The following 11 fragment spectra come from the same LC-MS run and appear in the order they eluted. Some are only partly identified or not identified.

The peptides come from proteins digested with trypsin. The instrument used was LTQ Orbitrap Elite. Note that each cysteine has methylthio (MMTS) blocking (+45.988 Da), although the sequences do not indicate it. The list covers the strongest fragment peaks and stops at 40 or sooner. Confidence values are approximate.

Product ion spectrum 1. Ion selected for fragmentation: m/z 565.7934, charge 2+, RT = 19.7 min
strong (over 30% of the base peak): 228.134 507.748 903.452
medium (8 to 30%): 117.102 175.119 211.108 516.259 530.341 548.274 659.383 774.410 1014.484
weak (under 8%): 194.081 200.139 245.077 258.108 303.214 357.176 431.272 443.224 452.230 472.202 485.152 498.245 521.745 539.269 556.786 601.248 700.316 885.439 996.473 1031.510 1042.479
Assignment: VQELDKENR
Assignment confidence: leaning
Marked peaks: {"175.12": "y1+", "200.14": "a2+", "211.11": "b2-NH3+", "228.13": "b2+", "258.11": "int. QE", "357.18": "b3+", "443.22": "y7-H2O++", "452.23": "y7++", "507.75": "y8-NH3++", "516.26": "y8++", "556.79": "prec-H2O++", "774.41": "y6+", "885.44": "y7-H2O+", "903.45": "y7+", "1014.48": "y8-NH3+", "1031.51": "y8+"}

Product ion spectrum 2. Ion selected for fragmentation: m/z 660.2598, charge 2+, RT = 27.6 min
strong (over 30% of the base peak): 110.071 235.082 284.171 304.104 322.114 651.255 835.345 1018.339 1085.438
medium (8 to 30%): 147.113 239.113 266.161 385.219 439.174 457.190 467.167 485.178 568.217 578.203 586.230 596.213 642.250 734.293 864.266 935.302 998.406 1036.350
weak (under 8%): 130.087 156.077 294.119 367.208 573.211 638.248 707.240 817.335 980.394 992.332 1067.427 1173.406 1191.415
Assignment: HN[-17.0265]SYTCEATHK
Assignment confidence: leaning
Marked peaks: {"110.07": "imm H", "130.09": "y1-NH3+", "147.11": "y1+", "235.08": "b2+", "239.11": "int. TH", "266.16": "y2-H2O+", "284.17": "y2+", "294.12": "a3+", "304.10": "b3-H2O+", "322.11": "b3+", "367.21": "y3-H2O+", "385.22": "y3+", "467.17": "b4-H2O+", "485.18": "b4+", "568.22": "b5-H2O+", "578.20": "b10-H2O++", "586.23": "b5+", "651.26": "prec-H2O++", "734.29": "y6+", "817.34": "y7-H2O+", "835.35": "y7+", "864.27": "b7+", "935.30": "b8+", "980.39": "y8-H2O+", "998.41": "y8+", "1018.34": "b9-H2O+", "1036.35": "b9+", "1067.43": "y9-H2O+", "1085.44": "y9+", "1173.41": "b10+"}

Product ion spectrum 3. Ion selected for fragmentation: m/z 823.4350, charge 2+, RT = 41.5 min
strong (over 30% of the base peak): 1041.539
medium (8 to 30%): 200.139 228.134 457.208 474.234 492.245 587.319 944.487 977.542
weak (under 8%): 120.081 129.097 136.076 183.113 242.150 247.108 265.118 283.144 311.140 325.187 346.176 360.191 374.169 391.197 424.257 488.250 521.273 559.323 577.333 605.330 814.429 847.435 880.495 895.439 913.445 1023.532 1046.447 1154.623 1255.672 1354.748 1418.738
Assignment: QVYTIPPPKEQM[+15.9949]AK
Assignment confidence: fairly confident
Marked peaks: {"136.08": "imm Y", "200.14": "a2+", "228.13": "b2+", "247.11": "int. YT-H2O", "265.12": "int. YT", "374.17": "b3-NH3+", "391.20": "b3+", "474.23": "b4-H2O+", "492.25": "b4+", "521.27": "y9++", "577.33": "a5+", "587.32": "b5-H2O+", "605.33": "b5+", "814.43": "prec-H2O++", "847.44": "y7+", "880.50": "y8-CH4SO+", "944.49": "y8+", "977.54": "y9-CH4SO+", "1023.53": "y9-H2O+", "1041.54": "y9+", "1154.62": "y10+", "1255.67": "y11+", "1418.74": "y12+"}

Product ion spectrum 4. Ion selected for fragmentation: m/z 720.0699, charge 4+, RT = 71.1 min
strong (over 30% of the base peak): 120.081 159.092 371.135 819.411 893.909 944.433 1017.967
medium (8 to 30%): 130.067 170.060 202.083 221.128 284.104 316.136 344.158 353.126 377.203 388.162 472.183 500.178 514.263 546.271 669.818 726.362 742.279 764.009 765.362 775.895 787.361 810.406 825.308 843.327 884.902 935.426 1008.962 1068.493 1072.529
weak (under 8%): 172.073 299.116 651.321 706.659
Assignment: SNWEAGN[-17.0265]TFTCSVLHEGLHNHHTEK
Assignment confidence: doubtful
Other possibilities: SN[-17.0265]WEAGNTFTCSVLHEGLHNHHTEK [doubtful]
Positional isomers that this scan does not fully resolve.
Marked peaks, assuming the first: {"120.08": "imm F", "130.07": "y2-NH3++", "159.09": "imm W", "202.08": "b2+", "371.14": "b3-NH3+", "377.20": "y3+", "388.16": "b3+", "500.18": "b4-NH3+", "514.26": "y4+", "651.32": "y5+", "669.82": "y11++", "726.36": "y12++", "742.28": "b7+", "764.01": "y20+++", "765.36": "y6+", "775.90": "y13++", "810.41": "y14-H2O++", "819.41": "y14++", "843.33": "b8+", "884.90": "y15-H2O++", "893.91": "y15++", "935.43": "y16-H2O++", "944.43": "y16++", "1008.96": "y17-H2O++", "1017.97": "y17++", "1068.49": "y18++", "1072.53": "y9+"}

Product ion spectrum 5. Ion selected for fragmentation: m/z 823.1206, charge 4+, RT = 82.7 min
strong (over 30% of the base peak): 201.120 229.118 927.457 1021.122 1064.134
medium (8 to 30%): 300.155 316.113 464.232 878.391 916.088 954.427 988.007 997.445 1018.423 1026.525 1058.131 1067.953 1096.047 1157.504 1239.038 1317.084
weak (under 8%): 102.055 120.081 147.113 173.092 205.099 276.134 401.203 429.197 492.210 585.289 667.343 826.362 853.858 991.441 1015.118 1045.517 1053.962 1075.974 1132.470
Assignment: VEAEDLGVYYCWQGTHFPGRSVEAPSW[+31.9898]K
Assignment confidence: doubtful
Other possibilities: VEAEDLGVYYCW[+31.9898]QGTHFPGRSVEAPSWK [doubtful]
Positional isomers that this scan does not fully resolve.
Marked peaks, assuming the first: {"102.06": "imm E", "120.08": "imm F", "147.11": "y1+", "201.12": "a2+", "229.12": "b2+", "300.16": "b3+", "316.11": "int. AED", "401.20": "a4+", "429.20": "b4+", "826.36": "y20+++", "878.39": "y22+++", "916.09": "y23+++", "954.43": "y24+++", "997.45": "y25+++", "1021.12": "y26+++", "1064.13": "y27+++", "1075.97": "y18++", "1157.50": "y19++", "1239.04": "y20++", "1317.08": "y22++"}

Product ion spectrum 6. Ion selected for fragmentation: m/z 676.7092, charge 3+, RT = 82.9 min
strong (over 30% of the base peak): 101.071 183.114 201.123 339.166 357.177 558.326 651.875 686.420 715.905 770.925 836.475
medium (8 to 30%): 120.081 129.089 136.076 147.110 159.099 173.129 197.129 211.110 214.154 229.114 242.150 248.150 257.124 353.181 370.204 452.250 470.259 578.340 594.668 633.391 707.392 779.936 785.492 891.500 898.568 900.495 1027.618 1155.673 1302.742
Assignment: EVQLQQFGAELVKPGASVK
Assignment confidence: leaning
Marked peaks: {"101.07": "imm Q", "120.08": "imm F", "147.11": "y1+", "201.12": "a2+", "211.11": "b2-H2O+", "214.15": "int. QL-CO", "242.15": "int. QL", "257.12": "int. QQ", "339.17": "b3-H2O+", "357.18": "b3+", "452.25": "b4-H2O+", "470.26": "b4+", "558.33": "y6+", "578.34": "y12++", "651.88": "y13++", "686.42": "y7+", "707.39": "y14-NH3++", "715.91": "y14++", "770.93": "y15-H2O++", "779.94": "y15++", "785.49": "y8+", "836.48": "y16++", "891.50": "y17-H2O++", "898.57": "y9+", "900.50": "y17++", "1027.62": "y10+", "1155.67": "y12+", "1302.74": "y13+"}

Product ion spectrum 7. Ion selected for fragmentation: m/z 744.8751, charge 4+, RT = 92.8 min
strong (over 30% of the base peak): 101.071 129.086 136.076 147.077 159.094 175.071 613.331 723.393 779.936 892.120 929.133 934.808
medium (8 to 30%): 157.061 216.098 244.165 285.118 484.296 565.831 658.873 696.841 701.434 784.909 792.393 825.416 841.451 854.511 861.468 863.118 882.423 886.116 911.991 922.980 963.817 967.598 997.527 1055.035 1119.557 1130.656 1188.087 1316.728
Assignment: SSQSIVHS[+27.9949]DGITYLEWYLQKPGQSPK
Assignment confidence: doubtful
Other possibilities: SSQSIVHSDGITYLEWYLQK[+27.9949]PGQSPK [doubtful]; SSQSIVHSDGIT[+27.9949]YLEWYLQKPGQSPK [doubtful]
Positional isomers that this scan does not fully resolve.
Marked peaks, assuming the first: {"101.07": "imm Q", "136.08": "imm Y", "147.08": "a2+", "157.06": "b2-H2O+", "159.09": "imm W", "175.07": "b2+", "216.10": "int. SQ", "244.17": "y2+", "285.12": "b3-H2O+", "613.33": "y6+", "792.39": "y20+++", "825.42": "y21+++", "863.12": "y22+++", "892.12": "y23+++", "934.81": "y24+++", "963.82": "y25+++", "1119.56": "y19++", "1188.09": "y20++"}

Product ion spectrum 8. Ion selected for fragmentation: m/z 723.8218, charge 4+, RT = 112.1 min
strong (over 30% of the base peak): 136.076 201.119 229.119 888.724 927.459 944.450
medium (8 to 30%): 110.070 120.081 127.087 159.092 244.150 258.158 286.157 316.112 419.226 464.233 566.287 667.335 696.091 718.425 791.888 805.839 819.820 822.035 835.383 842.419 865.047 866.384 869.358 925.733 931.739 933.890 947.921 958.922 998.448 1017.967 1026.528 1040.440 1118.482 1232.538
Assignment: VEAEDLGVYYCFQGSHVPYTFGGGTK and a sodium ion in place of a proton (+21.982 Da), position not fixed by the fragments
Assignment confidence: fairly confident
Marked peaks: {"110.07": "imm H", "120.08": "imm F", "136.08": "imm Y", "229.12": "b2+", "419.23": "y5+", "464.23": "y9++", "791.89": "y15++", "822.04": "y22+++", "835.38": "b8+", "865.05": "y23+++", "866.38": "y16++", "888.72": "y24+++", "927.46": "y9+", "931.74": "y25+++", "947.92": "y17++", "998.45": "b9+", "1026.53": "y10+", "1232.54": "y22++"}

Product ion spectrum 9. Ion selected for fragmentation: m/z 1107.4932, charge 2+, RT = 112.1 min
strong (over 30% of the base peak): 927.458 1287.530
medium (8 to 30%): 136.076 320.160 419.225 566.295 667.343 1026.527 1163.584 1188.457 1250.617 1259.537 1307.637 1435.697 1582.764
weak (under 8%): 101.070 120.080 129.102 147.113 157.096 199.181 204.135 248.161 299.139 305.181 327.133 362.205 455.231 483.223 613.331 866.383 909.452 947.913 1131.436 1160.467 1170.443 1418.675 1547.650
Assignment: GVYYCFQGSHVPYTFGGGTK
Assignment confidence: confident
Marked peaks: {"101.07": "imm Q", "120.08": "imm F", "129.10": "a2+", "136.08": "imm Y", "147.11": "y1+", "157.10": "b2+", "248.16": "y2+", "299.14": "int. YY-CO", "305.18": "y3+", "320.16": "b3+", "327.13": "int. YY", "362.21": "y4+", "419.23": "y5+", "455.23": "a4+", "483.22": "b4+", "566.30": "y6+", "667.34": "y7+", "866.38": "y16++", "909.45": "y9-H2O+", "927.46": "y9+", "947.91": "y17++", "1026.53": "y10+", "1160.47": "a10+", "1163.58": "y11+", "1170.44": "b10-H2O+", "1188.46": "b10+", "1250.62": "y12+", "1259.54": "a11+", "1287.53": "b11+", "1307.64": "y13+", "1418.68": "y14-NH3+", "1435.70": "y14+", "1547.65": "b13+", "1582.76": "y15+"}

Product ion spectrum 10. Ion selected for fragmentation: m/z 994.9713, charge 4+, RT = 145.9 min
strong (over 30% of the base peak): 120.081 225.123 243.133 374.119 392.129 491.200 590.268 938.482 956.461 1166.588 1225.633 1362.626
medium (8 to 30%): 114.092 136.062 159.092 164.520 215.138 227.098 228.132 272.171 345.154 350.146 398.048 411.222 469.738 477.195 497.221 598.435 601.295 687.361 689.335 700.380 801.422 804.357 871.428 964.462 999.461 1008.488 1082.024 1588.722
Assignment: [+42.0106]-VTCVVVDISKDDPEVQFSWFVDDVEVHTAQTQPR
Assignment confidence: tentative
Marked peaks: {"114.09": "a1+", "120.08": "imm F", "159.09": "imm W", "215.14": "a2+", "225.12": "b2-H2O+", "228.13": "int. VQ", "243.13": "b2+", "272.17": "y2+", "374.12": "b3-H2O+", "392.13": "b3+", "469.74": "y8++", "477.20": "int. FVDD", "491.20": "b4+", "590.27": "b5+", "601.30": "int. PEVQF", "689.34": "b6+", "700.38": "y6+", "801.42": "y7+", "804.36": "b7+", "871.43": "y15++", "938.48": "y8+", "964.46": "y16++", "999.46": "y17-NH3++", "1166.59": "y10+", "1362.63": "b12+", "1588.72": "b14+"}

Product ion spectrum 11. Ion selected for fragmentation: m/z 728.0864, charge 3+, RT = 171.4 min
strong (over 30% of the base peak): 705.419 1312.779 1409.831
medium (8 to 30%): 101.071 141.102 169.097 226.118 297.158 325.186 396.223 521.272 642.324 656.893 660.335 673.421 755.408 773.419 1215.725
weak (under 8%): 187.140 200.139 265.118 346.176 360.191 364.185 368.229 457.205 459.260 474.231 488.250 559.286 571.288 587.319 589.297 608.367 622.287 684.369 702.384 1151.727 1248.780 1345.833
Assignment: unassigned